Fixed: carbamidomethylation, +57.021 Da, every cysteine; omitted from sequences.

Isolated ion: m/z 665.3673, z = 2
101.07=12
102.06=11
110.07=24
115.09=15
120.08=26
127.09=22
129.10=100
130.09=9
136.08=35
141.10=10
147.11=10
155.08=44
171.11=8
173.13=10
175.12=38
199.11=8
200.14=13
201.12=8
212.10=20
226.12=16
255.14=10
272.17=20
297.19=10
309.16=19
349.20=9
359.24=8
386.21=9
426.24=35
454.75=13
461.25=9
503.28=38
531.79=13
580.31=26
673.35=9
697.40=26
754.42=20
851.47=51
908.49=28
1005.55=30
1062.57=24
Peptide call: LGPGPGPGPTLNPR
Estimated confidence: 0.99
PTMs: none | Molecular formula: C59H96N18O17 | Calculated monoisotopic mass: 1328.7201 Da | Explained intensity: 61% | Neutral mass: 1328.720 Da | Residues the ladder does not order: L1-G2, P9-L11
Labelled peaks:
internal-GP-CO 127.09
internal-GP 155.08
b2 171.11
y1 175.12
internal-PT 199.11
internal-NP 212.10
y2-NH3 255.14
y2 272.17
internal-GPGP 309.16
y3 386.21
y8²⁺ 426.24
y9²⁺ 454.75
b6-H2O 461.25
y10²⁺ 503.28
y11²⁺ 531.79
y12²⁺ 580.31
y6 697.40
y7 754.42
y8 851.47
y9 908.49
y10 1005.55
y11 1062.57

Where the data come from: Source organism: Homo sapiens. The data were collected using HCD fragmentation.